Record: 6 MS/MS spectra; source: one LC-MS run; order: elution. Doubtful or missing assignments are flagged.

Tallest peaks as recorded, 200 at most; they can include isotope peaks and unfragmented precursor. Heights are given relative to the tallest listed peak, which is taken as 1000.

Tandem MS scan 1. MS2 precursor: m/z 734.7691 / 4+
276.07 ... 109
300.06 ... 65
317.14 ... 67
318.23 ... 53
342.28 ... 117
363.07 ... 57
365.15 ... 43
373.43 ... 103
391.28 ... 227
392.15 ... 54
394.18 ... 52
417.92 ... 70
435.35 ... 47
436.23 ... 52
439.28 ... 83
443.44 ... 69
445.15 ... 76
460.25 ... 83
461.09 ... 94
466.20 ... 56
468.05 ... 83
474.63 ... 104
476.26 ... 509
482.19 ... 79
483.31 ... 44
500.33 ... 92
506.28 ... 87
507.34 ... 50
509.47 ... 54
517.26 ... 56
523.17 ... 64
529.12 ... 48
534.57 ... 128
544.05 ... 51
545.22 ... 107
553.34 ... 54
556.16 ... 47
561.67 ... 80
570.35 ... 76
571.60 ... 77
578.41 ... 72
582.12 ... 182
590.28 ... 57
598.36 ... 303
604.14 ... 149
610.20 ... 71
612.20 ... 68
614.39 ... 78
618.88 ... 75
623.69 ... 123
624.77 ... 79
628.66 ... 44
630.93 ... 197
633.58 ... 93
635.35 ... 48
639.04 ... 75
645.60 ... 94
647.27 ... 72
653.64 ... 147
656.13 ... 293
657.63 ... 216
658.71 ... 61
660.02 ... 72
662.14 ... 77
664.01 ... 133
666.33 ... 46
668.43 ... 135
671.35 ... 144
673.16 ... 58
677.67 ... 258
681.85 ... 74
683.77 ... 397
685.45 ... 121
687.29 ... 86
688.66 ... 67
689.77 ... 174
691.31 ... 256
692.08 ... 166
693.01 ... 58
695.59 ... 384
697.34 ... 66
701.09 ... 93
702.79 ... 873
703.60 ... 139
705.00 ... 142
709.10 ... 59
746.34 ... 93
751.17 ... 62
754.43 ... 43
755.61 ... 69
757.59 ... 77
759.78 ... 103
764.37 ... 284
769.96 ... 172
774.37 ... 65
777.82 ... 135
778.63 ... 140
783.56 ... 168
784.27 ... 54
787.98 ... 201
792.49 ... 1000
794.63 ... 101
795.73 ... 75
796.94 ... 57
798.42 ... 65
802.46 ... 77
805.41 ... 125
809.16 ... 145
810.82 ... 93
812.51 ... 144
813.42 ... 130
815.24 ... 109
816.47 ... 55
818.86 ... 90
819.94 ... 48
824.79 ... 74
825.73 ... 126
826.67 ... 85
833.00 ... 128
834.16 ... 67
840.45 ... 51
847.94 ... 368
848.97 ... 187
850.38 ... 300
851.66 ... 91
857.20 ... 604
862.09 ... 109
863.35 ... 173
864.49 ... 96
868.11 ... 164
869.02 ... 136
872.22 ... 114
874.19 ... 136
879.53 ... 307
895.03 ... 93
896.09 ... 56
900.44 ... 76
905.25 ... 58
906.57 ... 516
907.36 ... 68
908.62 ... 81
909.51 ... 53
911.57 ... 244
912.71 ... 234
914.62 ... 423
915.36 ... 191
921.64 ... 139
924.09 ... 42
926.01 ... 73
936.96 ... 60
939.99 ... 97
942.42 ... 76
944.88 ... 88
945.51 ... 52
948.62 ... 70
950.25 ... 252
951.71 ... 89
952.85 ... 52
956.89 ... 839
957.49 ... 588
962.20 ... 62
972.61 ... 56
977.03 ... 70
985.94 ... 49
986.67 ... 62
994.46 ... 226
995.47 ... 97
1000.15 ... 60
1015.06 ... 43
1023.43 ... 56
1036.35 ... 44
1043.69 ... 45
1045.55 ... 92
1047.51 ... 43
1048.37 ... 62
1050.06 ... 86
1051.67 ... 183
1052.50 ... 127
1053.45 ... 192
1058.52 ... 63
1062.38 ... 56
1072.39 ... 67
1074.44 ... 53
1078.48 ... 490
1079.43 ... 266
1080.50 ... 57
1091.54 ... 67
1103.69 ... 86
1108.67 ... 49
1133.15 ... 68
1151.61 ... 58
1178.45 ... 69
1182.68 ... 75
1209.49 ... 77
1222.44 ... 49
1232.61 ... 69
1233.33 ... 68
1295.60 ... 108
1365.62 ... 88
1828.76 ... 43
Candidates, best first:
1. SLVC[Carbamidomethyl]NGDSDC[Carbamidomethyl]DEDSADEDRC[Carbamidomethyl]EDSER with an M+1 precursor [90%]
Annotation:
792.49  y13²⁺
857.20  y14²⁺
476.26  y7²⁺
914.62  y15²⁺
847.94  y14-H2O²⁺
879.53  y22³⁺
598.36  y9²⁺
691.31  y11²⁺
950.25  y24³⁺
391.28  y3
994.46  y16²⁺
777.82  b14²⁺
815.24  b8-H2O
746.34  b7
506.28  y4
460.25  b4
300.06  b3
1048.37  y8-H2O
392.15  y3 13C
635.35  y5

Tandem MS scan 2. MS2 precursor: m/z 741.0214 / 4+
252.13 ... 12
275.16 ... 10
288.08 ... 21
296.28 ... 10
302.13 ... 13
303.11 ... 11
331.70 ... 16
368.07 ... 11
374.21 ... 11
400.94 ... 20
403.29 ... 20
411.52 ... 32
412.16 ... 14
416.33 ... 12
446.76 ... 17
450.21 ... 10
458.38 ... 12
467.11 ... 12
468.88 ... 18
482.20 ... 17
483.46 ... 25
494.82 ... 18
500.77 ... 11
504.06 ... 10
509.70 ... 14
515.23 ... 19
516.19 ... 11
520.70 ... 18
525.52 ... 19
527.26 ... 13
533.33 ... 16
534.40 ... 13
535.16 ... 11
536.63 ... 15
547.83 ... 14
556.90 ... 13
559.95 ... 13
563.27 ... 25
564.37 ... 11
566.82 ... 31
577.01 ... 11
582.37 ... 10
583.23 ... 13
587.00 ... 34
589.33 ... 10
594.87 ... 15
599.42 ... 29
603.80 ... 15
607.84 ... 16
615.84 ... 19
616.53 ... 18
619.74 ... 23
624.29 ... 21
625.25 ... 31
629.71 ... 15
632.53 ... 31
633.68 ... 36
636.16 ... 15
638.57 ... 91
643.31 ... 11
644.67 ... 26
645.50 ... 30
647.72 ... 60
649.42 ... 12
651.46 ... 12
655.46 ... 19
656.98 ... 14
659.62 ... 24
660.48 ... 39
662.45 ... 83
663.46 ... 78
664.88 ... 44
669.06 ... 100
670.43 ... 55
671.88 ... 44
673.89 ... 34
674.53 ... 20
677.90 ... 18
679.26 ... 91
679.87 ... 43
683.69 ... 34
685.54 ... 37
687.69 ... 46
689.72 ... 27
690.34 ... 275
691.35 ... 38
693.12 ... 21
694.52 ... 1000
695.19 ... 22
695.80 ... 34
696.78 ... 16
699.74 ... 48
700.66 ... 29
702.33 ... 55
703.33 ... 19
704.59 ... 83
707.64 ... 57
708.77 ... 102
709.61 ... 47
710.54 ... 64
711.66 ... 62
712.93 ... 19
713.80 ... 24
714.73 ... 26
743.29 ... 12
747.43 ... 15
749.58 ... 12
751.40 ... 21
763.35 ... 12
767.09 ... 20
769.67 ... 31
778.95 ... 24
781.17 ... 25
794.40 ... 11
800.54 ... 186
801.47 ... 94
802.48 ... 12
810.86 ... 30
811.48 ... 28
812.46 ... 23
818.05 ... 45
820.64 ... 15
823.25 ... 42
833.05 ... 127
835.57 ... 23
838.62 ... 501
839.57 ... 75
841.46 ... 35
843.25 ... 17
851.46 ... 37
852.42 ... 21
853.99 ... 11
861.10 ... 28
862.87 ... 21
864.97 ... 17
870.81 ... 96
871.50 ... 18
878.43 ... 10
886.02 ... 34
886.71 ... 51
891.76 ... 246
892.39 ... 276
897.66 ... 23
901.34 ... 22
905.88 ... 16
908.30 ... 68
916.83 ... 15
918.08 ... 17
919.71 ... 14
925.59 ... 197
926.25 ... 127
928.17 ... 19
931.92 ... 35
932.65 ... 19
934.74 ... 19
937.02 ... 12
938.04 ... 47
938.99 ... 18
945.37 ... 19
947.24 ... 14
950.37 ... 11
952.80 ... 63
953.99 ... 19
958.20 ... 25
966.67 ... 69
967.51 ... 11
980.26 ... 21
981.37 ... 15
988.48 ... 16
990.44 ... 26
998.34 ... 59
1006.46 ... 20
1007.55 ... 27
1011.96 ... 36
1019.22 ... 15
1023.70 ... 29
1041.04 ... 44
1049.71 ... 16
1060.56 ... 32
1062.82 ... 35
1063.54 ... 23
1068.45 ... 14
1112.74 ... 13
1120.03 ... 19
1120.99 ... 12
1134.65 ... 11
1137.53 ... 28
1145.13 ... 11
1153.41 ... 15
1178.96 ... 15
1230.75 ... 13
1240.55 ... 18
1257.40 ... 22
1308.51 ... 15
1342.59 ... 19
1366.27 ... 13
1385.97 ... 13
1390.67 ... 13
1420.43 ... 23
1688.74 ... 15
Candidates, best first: no peptide assigned

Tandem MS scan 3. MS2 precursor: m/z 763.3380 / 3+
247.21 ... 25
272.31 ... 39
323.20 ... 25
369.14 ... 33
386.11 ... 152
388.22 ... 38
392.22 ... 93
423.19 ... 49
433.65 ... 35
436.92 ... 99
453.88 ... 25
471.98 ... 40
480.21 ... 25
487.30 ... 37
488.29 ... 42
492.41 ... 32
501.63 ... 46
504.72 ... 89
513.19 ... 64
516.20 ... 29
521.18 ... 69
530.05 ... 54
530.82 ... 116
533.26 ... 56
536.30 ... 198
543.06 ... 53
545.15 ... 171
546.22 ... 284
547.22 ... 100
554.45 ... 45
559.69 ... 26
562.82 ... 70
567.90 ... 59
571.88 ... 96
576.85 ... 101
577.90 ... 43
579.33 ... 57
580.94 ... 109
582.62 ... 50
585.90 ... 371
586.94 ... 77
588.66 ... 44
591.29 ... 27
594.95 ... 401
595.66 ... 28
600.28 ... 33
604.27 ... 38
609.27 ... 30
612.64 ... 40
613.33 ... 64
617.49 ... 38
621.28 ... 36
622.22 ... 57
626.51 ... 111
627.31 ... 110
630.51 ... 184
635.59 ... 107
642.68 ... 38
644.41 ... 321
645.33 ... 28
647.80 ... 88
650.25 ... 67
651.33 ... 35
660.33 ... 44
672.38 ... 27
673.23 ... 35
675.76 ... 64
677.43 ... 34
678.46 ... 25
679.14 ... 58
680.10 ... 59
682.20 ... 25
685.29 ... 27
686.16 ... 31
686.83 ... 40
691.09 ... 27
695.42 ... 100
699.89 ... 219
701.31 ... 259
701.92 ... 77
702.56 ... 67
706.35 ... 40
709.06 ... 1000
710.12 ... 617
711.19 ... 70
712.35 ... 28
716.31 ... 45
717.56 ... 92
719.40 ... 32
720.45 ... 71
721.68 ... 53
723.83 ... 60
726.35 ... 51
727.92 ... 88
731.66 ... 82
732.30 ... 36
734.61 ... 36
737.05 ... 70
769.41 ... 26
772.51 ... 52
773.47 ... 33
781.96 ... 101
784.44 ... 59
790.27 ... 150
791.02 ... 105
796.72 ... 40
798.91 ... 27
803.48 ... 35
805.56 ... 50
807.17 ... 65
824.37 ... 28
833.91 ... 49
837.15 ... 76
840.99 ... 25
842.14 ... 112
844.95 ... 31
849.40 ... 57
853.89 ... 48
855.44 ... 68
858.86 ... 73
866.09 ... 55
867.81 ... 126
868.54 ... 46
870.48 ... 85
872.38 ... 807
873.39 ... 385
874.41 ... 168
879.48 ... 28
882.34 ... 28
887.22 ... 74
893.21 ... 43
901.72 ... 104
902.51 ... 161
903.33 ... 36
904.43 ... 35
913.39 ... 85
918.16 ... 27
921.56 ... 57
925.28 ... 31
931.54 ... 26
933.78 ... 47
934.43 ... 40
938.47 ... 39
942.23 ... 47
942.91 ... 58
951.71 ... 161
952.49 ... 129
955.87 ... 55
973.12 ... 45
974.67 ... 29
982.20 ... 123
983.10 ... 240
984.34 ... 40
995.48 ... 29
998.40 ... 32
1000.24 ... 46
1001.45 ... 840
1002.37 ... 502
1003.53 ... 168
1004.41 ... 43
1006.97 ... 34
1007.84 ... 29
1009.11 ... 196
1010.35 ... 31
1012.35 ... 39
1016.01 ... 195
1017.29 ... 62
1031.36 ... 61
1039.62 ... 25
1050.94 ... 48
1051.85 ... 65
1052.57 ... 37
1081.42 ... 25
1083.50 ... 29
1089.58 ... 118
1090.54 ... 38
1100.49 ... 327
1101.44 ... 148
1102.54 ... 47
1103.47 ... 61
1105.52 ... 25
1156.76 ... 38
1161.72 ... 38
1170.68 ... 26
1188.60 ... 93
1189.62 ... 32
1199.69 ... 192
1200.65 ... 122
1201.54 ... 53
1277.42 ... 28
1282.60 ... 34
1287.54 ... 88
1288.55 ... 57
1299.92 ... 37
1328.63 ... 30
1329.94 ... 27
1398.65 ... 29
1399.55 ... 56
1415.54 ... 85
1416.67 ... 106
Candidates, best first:
1. [Formyl]-TKEEYGHSEVVEYYC[Carbamidomethyl]NPR [70%]
2. TK[Formyl]EEYGHSEVVEYYC[Carbamidomethyl]NPR [10%]
3. T[Formyl]KEEYGHSEVVEYYC[Carbamidomethyl]NPR [5%]
Positional isomers that this scan does not fully resolve.
Annotation (top candidate):
709.06  b12²⁺
1001.45  y7
872.38  y6
1002.37  y7 13C
594.95  b10²⁺
585.90  b10-H2O²⁺ or y14-H2O³⁺
1100.49  y8
644.41  b11²⁺
546.22  y4
536.30  b9-H2O²⁺
1009.11  b16²⁺
1016.01  y16²⁺
1199.69  y9
545.15  b9²⁺
951.71  y15²⁺ or b15²⁺
386.11  y3
790.27  b13²⁺
1101.44  y8 13C
1200.65  y9 13C
1089.58  b9
1416.67  b12
547.22  y4 13C
1188.60  b10
1287.54  b11
1415.54  y11
1288.55  b11 13C
1090.54  b9 13C
1189.62  b10 13C
1328.63  y10
516.20  b4

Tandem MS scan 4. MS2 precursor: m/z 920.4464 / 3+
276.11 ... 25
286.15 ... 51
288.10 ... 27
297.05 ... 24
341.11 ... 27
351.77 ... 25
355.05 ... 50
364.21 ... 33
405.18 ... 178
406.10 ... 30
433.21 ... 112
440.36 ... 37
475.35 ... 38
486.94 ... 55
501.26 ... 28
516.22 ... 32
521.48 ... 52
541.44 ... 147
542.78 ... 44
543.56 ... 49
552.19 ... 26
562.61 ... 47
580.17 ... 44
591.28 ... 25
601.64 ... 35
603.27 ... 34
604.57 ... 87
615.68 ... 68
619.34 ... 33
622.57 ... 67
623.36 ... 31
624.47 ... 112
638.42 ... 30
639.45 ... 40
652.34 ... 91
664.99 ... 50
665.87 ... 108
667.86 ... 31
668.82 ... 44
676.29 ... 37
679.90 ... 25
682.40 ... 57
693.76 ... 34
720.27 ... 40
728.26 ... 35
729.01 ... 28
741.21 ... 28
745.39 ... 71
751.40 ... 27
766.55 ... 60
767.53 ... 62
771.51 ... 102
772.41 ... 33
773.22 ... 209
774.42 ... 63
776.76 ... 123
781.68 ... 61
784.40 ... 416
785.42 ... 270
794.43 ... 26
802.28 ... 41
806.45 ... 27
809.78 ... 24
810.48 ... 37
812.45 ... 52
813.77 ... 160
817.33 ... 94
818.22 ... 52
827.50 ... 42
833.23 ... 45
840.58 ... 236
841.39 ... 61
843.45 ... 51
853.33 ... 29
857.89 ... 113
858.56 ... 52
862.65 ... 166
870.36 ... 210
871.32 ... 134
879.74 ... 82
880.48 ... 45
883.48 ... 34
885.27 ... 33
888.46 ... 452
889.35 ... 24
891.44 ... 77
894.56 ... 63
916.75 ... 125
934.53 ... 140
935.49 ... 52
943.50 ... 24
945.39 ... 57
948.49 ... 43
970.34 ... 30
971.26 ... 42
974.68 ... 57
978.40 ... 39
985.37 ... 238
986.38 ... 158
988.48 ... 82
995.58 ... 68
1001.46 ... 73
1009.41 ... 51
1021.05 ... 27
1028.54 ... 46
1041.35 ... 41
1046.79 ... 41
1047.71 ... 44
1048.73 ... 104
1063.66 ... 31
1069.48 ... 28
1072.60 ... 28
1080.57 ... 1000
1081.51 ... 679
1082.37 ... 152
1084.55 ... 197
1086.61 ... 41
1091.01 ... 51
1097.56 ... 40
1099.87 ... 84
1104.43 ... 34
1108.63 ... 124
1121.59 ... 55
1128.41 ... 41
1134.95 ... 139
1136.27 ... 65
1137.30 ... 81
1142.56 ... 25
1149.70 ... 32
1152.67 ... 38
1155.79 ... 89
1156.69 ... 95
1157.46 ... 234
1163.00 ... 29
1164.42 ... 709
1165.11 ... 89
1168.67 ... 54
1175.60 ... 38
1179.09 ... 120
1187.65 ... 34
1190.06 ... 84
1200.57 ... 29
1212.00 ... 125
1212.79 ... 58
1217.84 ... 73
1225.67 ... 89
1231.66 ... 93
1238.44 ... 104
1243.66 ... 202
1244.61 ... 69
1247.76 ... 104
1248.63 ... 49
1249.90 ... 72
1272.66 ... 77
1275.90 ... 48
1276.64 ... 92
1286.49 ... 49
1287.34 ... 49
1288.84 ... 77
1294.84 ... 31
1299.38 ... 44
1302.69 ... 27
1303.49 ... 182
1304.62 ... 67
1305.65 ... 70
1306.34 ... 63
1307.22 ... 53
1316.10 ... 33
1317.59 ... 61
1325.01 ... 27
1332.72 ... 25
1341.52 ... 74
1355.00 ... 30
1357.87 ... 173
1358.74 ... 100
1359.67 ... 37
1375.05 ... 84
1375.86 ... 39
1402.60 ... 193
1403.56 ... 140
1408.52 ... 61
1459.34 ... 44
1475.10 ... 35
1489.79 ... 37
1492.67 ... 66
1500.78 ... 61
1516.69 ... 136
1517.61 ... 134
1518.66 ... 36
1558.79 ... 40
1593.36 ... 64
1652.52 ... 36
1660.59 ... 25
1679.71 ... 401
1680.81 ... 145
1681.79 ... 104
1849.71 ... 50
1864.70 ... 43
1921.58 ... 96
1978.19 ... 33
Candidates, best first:
1. [Formyl]-C[Carbamidomethyl]PFPSRPDNGFVNYPAKPTLYYK [80%]
Annotation:
1080.57  y9
1164.42  y20²⁺
1081.51  y9 13C
784.40  y6
1679.71  b14
785.42  y6 13C
985.37  b8
840.58  b14²⁺
870.36  b7
773.22  b6
1243.66  y10
1402.60  b12
1303.49  b11
405.18  a3
986.38  b8 13C
1680.81  b14 13C
1403.56  b12 13C
1516.69  b13
871.32  b7 13C
1517.61  b13 13C
776.76  y20³⁺
857.89  y22³⁺
433.21  b3
652.34  b11²⁺
1225.67  b21²⁺ or y10-H2O
988.48  b17²⁺
1244.61  y10 13C
1304.62  b11 13C
774.42  b6 13C
286.15  b2
853.33  b7-NH3

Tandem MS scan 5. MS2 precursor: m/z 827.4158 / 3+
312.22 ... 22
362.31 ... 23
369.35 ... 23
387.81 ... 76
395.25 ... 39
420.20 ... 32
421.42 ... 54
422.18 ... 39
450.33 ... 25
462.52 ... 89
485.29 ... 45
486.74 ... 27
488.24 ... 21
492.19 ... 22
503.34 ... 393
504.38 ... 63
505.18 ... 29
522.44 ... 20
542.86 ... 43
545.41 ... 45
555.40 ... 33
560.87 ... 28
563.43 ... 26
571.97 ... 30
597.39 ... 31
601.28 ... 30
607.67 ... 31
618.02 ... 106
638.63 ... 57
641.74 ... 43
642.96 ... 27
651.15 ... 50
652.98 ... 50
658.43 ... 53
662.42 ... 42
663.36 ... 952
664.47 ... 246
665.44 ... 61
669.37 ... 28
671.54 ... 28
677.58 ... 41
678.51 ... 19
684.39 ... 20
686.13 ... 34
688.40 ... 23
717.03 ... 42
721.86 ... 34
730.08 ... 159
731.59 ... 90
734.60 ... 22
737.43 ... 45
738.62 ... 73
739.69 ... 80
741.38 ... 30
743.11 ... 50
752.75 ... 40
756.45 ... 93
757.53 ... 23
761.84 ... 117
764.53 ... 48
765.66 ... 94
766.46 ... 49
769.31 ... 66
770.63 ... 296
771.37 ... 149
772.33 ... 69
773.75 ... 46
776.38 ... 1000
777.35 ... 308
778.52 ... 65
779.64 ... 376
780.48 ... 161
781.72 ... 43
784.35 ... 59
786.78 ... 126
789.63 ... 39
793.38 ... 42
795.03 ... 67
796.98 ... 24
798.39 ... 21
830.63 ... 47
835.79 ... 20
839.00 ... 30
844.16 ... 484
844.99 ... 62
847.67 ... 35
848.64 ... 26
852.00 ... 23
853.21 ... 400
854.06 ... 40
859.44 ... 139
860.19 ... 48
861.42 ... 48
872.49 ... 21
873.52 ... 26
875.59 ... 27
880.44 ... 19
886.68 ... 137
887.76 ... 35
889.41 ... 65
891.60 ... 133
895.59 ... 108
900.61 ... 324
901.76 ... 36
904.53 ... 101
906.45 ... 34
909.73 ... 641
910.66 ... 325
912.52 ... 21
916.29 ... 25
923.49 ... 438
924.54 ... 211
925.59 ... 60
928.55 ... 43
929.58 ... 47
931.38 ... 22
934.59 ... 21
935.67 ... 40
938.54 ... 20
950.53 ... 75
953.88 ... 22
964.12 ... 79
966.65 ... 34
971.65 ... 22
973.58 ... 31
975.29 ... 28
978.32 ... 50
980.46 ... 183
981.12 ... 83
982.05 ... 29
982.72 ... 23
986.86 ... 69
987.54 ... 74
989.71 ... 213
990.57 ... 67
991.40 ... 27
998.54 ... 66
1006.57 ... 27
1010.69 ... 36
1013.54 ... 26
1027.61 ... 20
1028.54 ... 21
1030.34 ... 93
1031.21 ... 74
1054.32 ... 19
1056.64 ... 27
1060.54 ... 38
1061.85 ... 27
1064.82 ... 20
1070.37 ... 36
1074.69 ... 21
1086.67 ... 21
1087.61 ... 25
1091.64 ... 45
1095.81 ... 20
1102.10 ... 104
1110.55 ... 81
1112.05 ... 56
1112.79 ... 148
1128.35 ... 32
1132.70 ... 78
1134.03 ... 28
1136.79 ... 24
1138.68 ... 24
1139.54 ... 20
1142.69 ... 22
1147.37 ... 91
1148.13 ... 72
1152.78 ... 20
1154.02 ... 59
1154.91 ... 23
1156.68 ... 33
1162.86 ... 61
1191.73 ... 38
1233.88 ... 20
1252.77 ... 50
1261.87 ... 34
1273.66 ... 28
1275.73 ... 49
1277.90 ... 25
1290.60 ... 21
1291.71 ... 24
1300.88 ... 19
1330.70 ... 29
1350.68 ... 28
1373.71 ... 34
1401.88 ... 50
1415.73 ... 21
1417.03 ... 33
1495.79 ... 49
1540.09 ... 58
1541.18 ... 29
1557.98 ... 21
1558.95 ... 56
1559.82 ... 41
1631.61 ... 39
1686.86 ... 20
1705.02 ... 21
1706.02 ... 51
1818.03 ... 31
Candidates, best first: none found

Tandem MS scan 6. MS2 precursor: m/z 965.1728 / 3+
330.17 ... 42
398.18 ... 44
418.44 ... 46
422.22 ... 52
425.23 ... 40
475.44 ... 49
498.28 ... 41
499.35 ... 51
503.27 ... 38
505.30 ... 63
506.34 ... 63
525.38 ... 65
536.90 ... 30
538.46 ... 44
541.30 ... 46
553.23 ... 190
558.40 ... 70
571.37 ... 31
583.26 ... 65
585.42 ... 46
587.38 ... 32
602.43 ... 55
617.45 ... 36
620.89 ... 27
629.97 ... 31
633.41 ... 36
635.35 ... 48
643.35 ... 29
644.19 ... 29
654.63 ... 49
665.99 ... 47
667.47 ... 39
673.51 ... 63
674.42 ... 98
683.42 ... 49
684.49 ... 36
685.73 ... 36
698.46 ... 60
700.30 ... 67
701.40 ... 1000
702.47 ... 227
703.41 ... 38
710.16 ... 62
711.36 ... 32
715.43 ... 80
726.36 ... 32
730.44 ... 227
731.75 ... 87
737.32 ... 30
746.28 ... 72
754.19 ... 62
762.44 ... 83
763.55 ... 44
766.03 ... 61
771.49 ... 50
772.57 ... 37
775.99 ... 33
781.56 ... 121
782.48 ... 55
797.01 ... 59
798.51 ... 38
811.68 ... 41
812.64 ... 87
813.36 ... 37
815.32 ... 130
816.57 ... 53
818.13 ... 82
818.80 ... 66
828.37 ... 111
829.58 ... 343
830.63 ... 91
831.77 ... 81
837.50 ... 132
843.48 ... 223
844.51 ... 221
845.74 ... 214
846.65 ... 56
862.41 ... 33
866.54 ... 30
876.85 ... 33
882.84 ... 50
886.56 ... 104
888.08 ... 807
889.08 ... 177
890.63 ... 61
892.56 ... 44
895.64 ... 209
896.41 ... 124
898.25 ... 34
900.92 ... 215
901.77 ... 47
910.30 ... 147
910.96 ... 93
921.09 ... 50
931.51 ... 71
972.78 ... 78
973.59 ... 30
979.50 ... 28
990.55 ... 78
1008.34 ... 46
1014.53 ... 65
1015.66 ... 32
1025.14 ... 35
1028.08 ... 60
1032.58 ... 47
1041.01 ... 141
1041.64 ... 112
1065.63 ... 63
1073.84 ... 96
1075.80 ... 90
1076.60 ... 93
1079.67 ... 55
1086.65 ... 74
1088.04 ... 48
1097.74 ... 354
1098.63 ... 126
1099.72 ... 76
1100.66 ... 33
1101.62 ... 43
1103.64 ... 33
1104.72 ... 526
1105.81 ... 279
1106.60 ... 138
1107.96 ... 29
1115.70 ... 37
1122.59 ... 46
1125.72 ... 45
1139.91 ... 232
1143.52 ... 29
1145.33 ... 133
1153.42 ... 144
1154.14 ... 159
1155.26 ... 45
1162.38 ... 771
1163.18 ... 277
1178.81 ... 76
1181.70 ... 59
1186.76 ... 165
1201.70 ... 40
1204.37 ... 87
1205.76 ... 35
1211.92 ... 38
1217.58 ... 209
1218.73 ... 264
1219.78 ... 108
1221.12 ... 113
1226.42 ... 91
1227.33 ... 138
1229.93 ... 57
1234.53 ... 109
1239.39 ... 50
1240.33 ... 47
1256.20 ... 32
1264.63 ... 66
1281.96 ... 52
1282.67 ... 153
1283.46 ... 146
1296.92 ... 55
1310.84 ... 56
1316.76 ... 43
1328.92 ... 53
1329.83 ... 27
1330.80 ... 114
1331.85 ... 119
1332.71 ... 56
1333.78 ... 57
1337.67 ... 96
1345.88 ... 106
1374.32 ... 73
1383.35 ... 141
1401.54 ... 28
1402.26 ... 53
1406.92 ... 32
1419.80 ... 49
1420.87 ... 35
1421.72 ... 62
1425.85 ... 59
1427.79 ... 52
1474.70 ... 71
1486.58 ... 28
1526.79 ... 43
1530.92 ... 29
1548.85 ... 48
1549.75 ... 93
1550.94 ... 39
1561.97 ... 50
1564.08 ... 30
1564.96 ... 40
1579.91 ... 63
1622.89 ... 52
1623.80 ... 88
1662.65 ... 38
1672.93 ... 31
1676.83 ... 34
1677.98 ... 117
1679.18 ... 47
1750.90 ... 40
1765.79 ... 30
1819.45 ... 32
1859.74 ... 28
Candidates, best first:
1. [Formyl]-GFPIKEDFLEQSEQLFGAKPVSLTGK [85%]
Annotation:
701.40  y7
888.08  y24³⁺
1162.38  y21²⁺
1104.72  y11
1097.74  y20²⁺
829.58  y8
1105.81  y11 13C
702.47  y7 13C
895.64  b15²⁺
553.23  b5-H2O or y11²⁺
1282.67  y23²⁺
910.30  y17²⁺
815.32  b7
781.56  y15²⁺
1345.88  y13 or b24²⁺
886.56  b15-H2O²⁺
830.63  y8 13C
1226.42  y22²⁺
1075.80  b9
812.64  y8-NH3
818.13  y22³⁺
505.30  y5
1561.97  y15
1419.80  b12
1548.85  b13
418.44  y4
330.17  b3
1420.87  b12 13C
1676.83  b14
571.37  b5

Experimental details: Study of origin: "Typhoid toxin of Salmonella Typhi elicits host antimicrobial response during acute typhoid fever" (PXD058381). The sample originates from Homo sapiens. Plasma immunodepleted of 14 abundant proteins (MARS-14), acetone precipitated, S-Trap trypsin digestion; nanoLC (125 min gradient, C18) on Orbitrap Elite, label-free quantification with MaxQuant. Experimental condition: material: blood plasma, immunodepleted of 14 abundant proteins. Proteolysis was carried out with trypsin. Data were collected with CID fragmentation on LTQ Orbitrap Elite. MS2 resolution: low (0.5 m/z tolerance).